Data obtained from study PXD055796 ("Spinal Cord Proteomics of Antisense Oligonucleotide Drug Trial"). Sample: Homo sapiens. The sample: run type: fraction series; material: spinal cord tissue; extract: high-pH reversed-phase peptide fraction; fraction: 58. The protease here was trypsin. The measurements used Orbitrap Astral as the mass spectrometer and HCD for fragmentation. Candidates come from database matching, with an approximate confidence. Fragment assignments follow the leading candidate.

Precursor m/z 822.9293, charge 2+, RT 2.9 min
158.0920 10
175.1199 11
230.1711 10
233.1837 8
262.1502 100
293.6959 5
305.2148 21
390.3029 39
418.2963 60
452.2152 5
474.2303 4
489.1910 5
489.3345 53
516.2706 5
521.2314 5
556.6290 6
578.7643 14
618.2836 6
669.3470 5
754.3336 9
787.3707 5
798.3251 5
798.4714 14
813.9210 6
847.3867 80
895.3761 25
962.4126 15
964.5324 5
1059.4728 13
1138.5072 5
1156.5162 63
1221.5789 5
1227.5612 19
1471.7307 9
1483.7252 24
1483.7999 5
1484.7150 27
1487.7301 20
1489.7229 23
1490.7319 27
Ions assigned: y1 +R at 175.12; y2 +S at 262.15; y4 +PD at 474.23; y6 +GS at 618.28; y9 +GTA at 847.39; y10 +D at 962.41; y11 +P at 1059.47; y12 +P at 1156.52; y12 2+ at 578.76; y13 +A at 1227.56; b1 +[+304.2071]-I at 418.30; b2 +A at 489.33; b5 +PPD at 798.47; y1-NH3 at 158.09; y11-H2O 2+ at 521.23; y12-H2O at 1138.51; a1 at 390.30; precursor-H2O 2+ at 813.92; whole tag at 305.21
Hits:
1. [+304.2071]-IAPPDGTAGSPDSR (0.99)
Chemical formula: C63[13C]7H114N18[15N]2O25
Monoisotopic mass: 1643.8440 Da
Precursor error: +0.1 ppm
From protein: Probable E3 ubiquitin-protein ligase HECTD4 (HECTD4, Q9Y4D8)
Location: 3944-3957
Taxon: Homo sapiens
Measured neutral mass: 1643.844 Da
Residues whose order the peaks leave open: G6-A8, G9-S10, P11-D12